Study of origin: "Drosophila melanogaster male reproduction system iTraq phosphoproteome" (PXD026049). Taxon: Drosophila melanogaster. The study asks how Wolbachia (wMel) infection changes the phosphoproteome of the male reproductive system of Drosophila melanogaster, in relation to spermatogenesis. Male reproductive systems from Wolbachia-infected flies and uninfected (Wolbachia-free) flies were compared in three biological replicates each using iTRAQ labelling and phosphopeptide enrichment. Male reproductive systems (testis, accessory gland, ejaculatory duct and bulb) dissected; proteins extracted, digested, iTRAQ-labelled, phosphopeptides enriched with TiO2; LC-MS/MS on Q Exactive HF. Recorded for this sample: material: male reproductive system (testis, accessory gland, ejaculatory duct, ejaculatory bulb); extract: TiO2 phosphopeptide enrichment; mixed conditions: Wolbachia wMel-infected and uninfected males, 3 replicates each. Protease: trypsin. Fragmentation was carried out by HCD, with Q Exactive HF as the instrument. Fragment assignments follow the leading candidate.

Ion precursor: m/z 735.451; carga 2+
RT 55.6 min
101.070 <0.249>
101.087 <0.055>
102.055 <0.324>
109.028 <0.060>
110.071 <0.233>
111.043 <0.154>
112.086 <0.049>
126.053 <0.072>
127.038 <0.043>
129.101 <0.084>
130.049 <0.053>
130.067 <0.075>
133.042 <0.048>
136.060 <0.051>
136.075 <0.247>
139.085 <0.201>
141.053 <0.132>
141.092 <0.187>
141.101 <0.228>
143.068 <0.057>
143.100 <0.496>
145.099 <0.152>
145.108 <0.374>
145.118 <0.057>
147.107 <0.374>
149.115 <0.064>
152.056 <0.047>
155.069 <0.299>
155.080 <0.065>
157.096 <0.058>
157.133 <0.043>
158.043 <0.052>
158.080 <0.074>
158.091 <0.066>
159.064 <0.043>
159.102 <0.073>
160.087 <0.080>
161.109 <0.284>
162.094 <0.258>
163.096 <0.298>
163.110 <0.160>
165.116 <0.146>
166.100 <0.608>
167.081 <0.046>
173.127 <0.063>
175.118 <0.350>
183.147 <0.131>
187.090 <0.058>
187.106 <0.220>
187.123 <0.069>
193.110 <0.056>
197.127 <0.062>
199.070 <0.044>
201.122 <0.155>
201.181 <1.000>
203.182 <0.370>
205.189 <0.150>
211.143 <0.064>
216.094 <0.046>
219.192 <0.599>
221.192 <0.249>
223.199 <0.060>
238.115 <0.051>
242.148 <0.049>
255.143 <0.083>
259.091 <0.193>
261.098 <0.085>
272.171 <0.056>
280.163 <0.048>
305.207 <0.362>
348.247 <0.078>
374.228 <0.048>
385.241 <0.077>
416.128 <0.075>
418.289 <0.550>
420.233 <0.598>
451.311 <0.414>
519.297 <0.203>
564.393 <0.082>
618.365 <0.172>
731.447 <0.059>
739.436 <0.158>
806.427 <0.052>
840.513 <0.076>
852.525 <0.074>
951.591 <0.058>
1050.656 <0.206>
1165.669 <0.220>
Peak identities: y1 = 175.118; y2 = 272.171; y7 = 739.436; y8 = 852.525; y9 = 951.591; y10 = 1050.656; b1 = 420.233; b2 = 519.297; b3 = 618.365; b4 = 731.447; y1-NH3 = 158.091; y2-NH3 = 255.143; imm(R-NH3) = 112.086; tag ion = 305.207
Peptide matches: {"(+304.21)-DVVLPISVAPR": "90%"}
Cleavages seen: 6 of 10
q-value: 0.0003
Species: Drosophila melanogaster